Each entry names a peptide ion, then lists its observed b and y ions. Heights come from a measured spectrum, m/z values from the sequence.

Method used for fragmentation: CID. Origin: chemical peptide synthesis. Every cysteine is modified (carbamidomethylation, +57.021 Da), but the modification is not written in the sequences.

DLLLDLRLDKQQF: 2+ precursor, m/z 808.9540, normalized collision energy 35
229.118 / 3% b2, 294.145 / 5% y2, 342.202 / 40% b3
422.203 / 4% y3, 455.286 / 10% b4, 524.301 / 31% y8++
534.308 / 2% b9++, 550.298 / 40% y4, 570.313 / 18% b5
581.814 / 3% y9++, 598.356 / 7% b10++, 638.356 / 24% y10++
662.385 / 35% b11++, 665.325 / 20% y5, 683.397 / 10% b6
694.898 / 30% y11++, 726.414 / 87% b12++, 751.440 / 60% y12++
778.409 / 21% y6, 839.499 / 32% b7, 934.510 / 19% y7
952.583 / 30% b8, 1047.595 / 74% y8, 1067.609 / 100% b9
1162.621 / 37% y9, 1195.704 / 79% b10, 1275.706 / 23% y10
1323.763 / 41% b11, 1388.790 / 5% y11

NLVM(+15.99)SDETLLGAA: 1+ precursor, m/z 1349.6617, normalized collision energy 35
676.297 / 1% b6, 789.399 / 3% y8, 805.340 / 5% b7
876.431 / 2% y9, 906.387 / 5% b8, 1019.471 / 20% b9
1023.466 / 2% y10, 1132.555 / 46% b10, 1189.577 / 23% b11
1235.619 / 1% y12, 1260.614 / 100% b12

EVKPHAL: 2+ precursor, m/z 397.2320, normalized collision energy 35
132.102 / 11% y1, 203.139 / 40% y2, 229.118 / 8% b2
283.176 / 7% y5++, 296.166 / 3% b5++, 331.685 / 55% b6++
332.711 / 100% y6++, 340.198 / 26% y3, 357.213 / 3% b3
437.251 / 25% y4, 565.346 / 32% y5, 591.325 / 19% b5
662.362 / 10% b6, 664.414 / 4% y6

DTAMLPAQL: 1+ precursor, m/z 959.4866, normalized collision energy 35
419.159 / 2% b4, 428.250 / 100% y4, 532.244 / 13% b5
541.334 / 14% y5, 629.296 / 2% b6, 672.375 / 8% y6
700.333 / 7% b7, 743.412 / 3% y7, 828.392 / 42% b8

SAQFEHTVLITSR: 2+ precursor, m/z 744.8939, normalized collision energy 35
262.151 / 4% y2, 287.135 / 7% b3, 363.199 / 28% y3
434.203 / 7% b4, 463.775 / 5% y8++, 476.283 / 26% y4
528.296 / 4% y9++, 563.246 / 9% b5, 589.367 / 47% y5
601.830 / 21% y10++, 614.322 / 2% b11++, 657.838 / 18% b12++
665.859 / 22% y11++, 688.435 / 40% y6, 700.305 / 25% b6
701.378 / 18% y12++, 789.483 / 65% y7, 801.353 / 19% b7
900.421 / 19% b8, 926.542 / 100% y8, 1013.505 / 24% b9
1055.584 / 52% y9, 1126.589 / 28% b10, 1202.653 / 35% y10
1227.637 / 2% b11, 1314.669 / 2% b12, 1330.711 / 2% y11

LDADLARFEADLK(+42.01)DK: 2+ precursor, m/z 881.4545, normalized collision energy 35
262.140 / 4% y2, 300.155 / 1% b3, 415.182 / 2% b4
430.722 / 2% y7++, 432.245 / 7% y3, 504.256 / 1% y8++
545.329 / 39% y4, 599.304 / 1% b6, 617.825 / 2% y10++
660.356 / 5% y5, 665.836 / 2% b12++, 674.367 / 45% y11++
731.393 / 11% y6, 731.880 / 6% y12++, 750.888 / 1% b13++
755.405 / 11% b7, 767.399 / 100% y13++, 808.402 / 6% b14++
824.912 / 9% y14++, 860.436 / 6% y7, 902.473 / 3% b8
1007.504 / 12% y8, 1031.516 / 13% b9, 1102.553 / 9% b10
1163.605 / 2% y9, 1217.580 / 48% b11, 1234.643 / 3% y10
1330.664 / 13% b12, 1347.727 / 11% y11, 1500.769 / 11% b13
1615.796 / 12% b14

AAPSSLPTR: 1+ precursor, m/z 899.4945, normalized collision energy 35
327.166 / 8% b4, 373.219 / 78% y3, 486.303 / 58% y4
527.282 / 25% b6, 573.336 / 31% y5, 660.367 / 14% y6
725.383 / 28% b8, 757.420 / 100% y7, 828.457 / 22% y8

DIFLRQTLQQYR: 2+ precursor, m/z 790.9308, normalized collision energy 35
338.182 / 1% y2, 376.187 / 2% b3, 466.241 / 2% y3
546.799 / 2% y8++, 594.299 / 4% y4, 603.341 / 2% y9++
645.372 / 5% b5, 676.875 / 5% y10++, 707.383 / 4% y5
733.417 / 100% y11++, 773.430 / 8% b6, 808.431 / 4% y6
874.478 / 2% b7, 936.490 / 11% y7, 987.562 / 4% b8
1115.621 / 5% b9, 1243.679 / 3% b10, 1406.743 / 4% b11

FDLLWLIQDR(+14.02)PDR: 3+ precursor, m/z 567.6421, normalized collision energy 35
263.103 / 12% b2, 279.161 / 1% y4++, 336.675 / 2% y5++
376.187 / 24% b3, 400.704 / 17% y6++, 457.246 / 38% y7++
489.271 / 29% b4, 513.788 / 53% y8++, 557.315 / 2% y4
606.828 / 100% y9++, 657.864 / 2% b10++, 663.370 / 61% y10++
672.342 / 2% y5, 675.350 / 13% b5, 719.912 / 67% y11++
777.425 / 15% y12++, 788.434 / 9% b6, 901.518 / 2% b7

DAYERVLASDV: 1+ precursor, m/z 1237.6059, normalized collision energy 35
759.436 / 17% y7, 888.479 / 1% y8, 1051.542 / 3% y9
1122.579 / 100% y10

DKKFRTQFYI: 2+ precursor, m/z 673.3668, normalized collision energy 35
244.129 / 3% b2, 295.165 / 5% y2, 372.224 / 2% b3
442.234 / 2% y3, 452.754 / 3% b7++, 519.293 / 2% b4
526.288 / 21% b8++, 551.806 / 22% y8++, 570.292 / 1% y4
607.819 / 100% b9++, 615.853 / 95% y9++, 776.441 / 2% b6
827.441 / 7% y6, 904.500 / 10% b7, 974.509 / 26% y7
1051.568 / 10% b8, 1102.604 / 18% y8

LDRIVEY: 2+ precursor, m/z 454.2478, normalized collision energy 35
182.081 / 67% y1, 229.118 / 30% b2, 249.655 / 2% b4++
311.124 / 13% y2, 340.192 / 100% y5++, 363.711 / 13% b6++
385.219 / 4% b3, 410.192 / 7% y3, 498.303 / 7% b4
523.276 / 17% y4, 597.372 / 11% b5, 679.377 / 74% y5
726.414 / 37% b6

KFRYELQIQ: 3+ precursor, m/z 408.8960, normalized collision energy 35
147.076 / 26% y1, 260.160 / 7% y2, 419.235 / 3% b6++
475.259 / 11% y7++, 483.264 / 100% b7++, 539.806 / 64% b8++
548.793 / 13% y8++

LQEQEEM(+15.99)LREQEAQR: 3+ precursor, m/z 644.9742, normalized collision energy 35
242.150 / 10% b2, 252.132 / 2% y4++, 303.178 / 29% y2
316.162 / 6% y5++, 371.193 / 10% b3, 374.215 / 38% y3
380.683 / 6% y6++, 458.733 / 15% y7++, 499.251 / 15% b4
503.257 / 46% y4, 515.275 / 12% y8++, 587.282 / 100% b9++
588.793 / 40% y9++, 628.294 / 58% b5, 631.316 / 81% y5
651.803 / 33% b10++, 653.314 / 6% y10++, 715.833 / 67% b11++
757.336 / 8% b6, 760.358 / 65% y6, 780.354 / 88% b12++
781.865 / 21% y12++, 815.872 / 96% b13++, 846.386 / 21% y13++
879.902 / 94% b14++, 904.372 / 8% b7, 910.416 / 6% y14++
916.460 / 8% y7, 1029.544 / 6% y8, 1173.557 / 8% b9
1302.599 / 8% b10